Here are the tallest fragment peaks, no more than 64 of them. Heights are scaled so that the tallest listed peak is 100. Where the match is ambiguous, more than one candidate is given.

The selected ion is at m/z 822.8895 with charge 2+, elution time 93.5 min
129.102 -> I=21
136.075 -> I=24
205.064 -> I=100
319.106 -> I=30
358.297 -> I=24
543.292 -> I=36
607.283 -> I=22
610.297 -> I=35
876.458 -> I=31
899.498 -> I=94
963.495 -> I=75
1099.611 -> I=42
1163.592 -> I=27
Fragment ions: 607.283 (y5) | 876.458 (y8 +GLV) | 963.495 (y9 +S) | 1163.592 (y11 +SL) | 205.064 (b2 +M[+15.9949]G) | 319.106 (b3 +N) | 1099.611 (y11-CH4SO) | 136.075 (immonium Y)
Candidates, best first:
1. M[+15.9949]GNYSLSGLVGVEM[+15.9949]R [90%]
Chemical formula: C68H113N19O24S2 | Bonds covered: 6 of 14 | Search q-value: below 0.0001 | Source protein: Putative D-lactate dehydrogenase (CHLRE_07g324550v5, B0LUZ5) | Taxon: Chlamydomonas reinhardtii | Stretches of unproven order: M1-G2, S5-L6, G8-V10, G11-R15

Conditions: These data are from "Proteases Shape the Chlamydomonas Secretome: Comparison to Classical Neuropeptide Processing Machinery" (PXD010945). Organism(s): Chlamydomonas reinhardtii. Sample conditions: material: soluble secretome of mating gametes; extract: SDS-PAGE gel slice, tryptic digest. The protease used was trypsin. The mass spectrometer was Orbitrap Fusion.